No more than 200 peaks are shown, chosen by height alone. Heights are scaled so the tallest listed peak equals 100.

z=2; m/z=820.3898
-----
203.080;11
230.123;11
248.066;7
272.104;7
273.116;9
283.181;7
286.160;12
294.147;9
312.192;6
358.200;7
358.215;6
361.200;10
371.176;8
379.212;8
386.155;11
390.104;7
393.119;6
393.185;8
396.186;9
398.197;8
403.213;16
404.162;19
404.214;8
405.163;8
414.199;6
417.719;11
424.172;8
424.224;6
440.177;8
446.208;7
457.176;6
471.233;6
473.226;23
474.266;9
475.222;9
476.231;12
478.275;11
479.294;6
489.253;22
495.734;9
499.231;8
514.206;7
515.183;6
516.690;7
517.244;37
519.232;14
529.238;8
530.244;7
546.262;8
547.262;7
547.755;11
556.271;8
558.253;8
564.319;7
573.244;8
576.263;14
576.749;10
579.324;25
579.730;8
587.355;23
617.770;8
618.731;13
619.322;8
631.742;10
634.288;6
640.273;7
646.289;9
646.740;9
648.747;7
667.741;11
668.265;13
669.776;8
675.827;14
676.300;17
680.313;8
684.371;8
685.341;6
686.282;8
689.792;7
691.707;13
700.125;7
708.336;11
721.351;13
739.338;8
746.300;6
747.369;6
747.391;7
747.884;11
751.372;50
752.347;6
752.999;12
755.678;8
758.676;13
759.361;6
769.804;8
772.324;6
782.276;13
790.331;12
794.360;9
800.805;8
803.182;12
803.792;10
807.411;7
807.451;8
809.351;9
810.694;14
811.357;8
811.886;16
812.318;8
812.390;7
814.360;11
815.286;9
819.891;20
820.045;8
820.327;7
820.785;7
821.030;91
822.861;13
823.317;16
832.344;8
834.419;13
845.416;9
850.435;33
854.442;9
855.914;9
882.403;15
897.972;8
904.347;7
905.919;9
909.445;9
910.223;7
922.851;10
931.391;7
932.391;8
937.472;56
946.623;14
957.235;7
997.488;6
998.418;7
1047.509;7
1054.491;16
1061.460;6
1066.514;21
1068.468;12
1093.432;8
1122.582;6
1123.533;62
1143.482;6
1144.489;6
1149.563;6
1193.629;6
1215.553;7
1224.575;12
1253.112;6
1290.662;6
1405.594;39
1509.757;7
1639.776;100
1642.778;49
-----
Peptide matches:
1) MASNLGESVGDTVGFR (confidence 99%)
PTMs: none
Monoisotopic mass: 1638.7672 Da
Matched intensity: 28%
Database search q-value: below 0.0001
Neutral mass: 1638.765 Da
Fragment ions: y3 = 379.212; y4 = 478.275; y5 = 579.324; y7 = 751.372; y8 = 850.435; y9 = 937.472; y10 = 1066.514; y11 = 1123.533; y13^2 = 675.827; b4 = 404.162; b5 = 517.244; b8 = 790.331; b11 = 1061.460; y3-H2O = 361.200; b3-H2O = 272.104; b5-H2O = 499.231; b7-NH3 = 686.282; b8-H2O = 772.324; prec-NH3^2 = 811.886; prec = 1639.776; ASN internal = 273.116; NLGE internal = 414.199; b4 M+1 = 405.163; prec-NH3^2 M+1 = 812.390

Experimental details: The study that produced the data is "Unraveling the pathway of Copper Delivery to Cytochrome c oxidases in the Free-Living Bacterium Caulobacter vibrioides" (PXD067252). Sampled organism(s): Caulobacter vibrioides NA1000. The study examines how Caulobacter vibrioides delivers copper to its aa3-type and cbb3-type cytochrome c oxidases, including the roles of the FixI ATPase, the PccA chaperone, CtaG and the outer membrane receptor TccA. Label-free proteomics compared whole-cell proteomes of wild type and Cu-trafficking or oxidase mutants, and of cells grown aerobically or microaerobically in PYE medium. Conditions of this sample: strain: NA1000; material: whole cells. The protease here was trypsin. Instrument: timsTOF Pro.